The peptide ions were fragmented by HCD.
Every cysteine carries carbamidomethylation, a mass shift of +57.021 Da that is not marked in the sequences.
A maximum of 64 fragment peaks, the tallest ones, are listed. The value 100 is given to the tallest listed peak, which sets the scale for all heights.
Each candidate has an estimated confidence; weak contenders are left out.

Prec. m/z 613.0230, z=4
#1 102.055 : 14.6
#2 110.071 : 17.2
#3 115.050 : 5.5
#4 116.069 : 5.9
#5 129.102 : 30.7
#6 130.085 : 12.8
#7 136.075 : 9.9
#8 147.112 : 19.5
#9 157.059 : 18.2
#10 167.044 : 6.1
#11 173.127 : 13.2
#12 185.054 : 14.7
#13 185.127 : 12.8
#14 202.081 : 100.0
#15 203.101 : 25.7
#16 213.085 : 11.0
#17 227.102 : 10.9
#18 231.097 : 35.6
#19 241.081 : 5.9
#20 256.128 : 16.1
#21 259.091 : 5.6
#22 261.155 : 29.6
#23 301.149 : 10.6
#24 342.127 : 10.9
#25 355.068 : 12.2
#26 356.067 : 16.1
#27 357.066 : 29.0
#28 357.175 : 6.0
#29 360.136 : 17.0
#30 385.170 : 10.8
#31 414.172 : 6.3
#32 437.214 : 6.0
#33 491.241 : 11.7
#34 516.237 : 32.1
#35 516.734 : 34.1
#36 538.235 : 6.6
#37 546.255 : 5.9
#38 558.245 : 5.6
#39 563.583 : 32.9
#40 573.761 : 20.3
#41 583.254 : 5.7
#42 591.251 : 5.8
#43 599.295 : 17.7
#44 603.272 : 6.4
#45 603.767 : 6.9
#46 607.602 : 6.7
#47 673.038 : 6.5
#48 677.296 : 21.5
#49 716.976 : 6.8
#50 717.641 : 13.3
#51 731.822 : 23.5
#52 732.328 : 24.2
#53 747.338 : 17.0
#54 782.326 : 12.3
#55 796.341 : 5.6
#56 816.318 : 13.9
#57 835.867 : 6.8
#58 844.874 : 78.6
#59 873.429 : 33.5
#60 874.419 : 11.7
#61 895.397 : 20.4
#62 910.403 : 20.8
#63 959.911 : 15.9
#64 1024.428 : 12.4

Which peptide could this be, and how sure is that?
SNVTEETPEGEEHHPVADTENK
Match confidence: 0.99

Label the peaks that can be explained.
202.081 = b2 | 844.874 = y15++ | 231.097 = int TE | 873.429 = y8 | 563.583 = y15+++ | 129.102 = y1-H2O | 261.155 = y2 | 203.101 = int TE-CO | 732.328 = y13++ M+1 | 731.822 = y13++ | 677.296 = y6 | 895.397 = y16++ | 147.112 = y1 | 110.071 = imm(H) | 360.136 = int TEE | 959.911 = y17++ | 185.054 = b2-NH3 | 102.055 = imm(E) | 130.085 = y1-NH3 | 1024.428 = y18++ | 491.241 = y4 | 213.085 = int TE-H2O | 227.102 = int PE | 342.127 = int TEE-H2O | 385.170 = b4-NH3 | 301.149 = b3 | 835.867 = y15-H2O++ | 716.976 = y19+++ | 437.214 = y8++ | 241.081 = int EE-H2O | 259.091 = int EE | 796.341 = y14++